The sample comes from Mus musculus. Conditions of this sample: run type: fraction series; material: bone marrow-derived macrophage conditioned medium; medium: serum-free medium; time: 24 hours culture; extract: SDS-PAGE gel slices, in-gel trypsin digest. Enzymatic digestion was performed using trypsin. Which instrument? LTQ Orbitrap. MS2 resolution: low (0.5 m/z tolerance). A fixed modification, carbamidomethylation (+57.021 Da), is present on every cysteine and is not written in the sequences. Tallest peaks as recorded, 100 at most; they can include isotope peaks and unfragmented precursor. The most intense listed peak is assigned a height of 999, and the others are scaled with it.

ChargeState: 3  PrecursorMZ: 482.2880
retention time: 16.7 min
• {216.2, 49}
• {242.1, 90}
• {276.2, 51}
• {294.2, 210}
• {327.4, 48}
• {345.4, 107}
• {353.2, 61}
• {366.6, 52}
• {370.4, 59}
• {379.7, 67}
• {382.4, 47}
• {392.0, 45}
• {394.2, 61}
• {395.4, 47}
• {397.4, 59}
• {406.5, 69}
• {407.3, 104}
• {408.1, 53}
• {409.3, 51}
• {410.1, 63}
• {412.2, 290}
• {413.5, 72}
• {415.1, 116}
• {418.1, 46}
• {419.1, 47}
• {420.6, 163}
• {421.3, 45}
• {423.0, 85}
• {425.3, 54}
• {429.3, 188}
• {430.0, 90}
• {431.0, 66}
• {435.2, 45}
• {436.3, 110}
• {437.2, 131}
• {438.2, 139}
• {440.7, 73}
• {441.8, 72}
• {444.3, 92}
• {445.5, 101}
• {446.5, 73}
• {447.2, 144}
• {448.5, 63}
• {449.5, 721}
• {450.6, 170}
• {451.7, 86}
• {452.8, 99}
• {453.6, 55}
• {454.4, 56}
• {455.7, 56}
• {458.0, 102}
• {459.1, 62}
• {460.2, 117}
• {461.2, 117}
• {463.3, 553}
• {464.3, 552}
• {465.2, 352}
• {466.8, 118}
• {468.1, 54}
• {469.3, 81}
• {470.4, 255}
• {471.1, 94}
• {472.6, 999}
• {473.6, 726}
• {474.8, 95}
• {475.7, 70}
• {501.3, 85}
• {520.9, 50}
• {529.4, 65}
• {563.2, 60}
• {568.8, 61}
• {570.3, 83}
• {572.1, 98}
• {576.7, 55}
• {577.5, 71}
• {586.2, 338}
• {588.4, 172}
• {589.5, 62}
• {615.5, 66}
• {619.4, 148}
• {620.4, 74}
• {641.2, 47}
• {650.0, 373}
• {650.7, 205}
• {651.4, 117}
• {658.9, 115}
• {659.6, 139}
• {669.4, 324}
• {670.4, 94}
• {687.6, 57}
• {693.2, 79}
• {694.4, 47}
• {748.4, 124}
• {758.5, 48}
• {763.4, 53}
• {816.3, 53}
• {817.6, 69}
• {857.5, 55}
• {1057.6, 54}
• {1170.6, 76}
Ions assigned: 407.3 -> y7++ | 472.6 -> y8++ +M | 501.3 -> b4+ | 1170.6 -> b10+ | 586.2 -> b10++ | 650.0 -> b11++ +K
Proposed peptides:
  HIHLMPLSQIKK (tentative)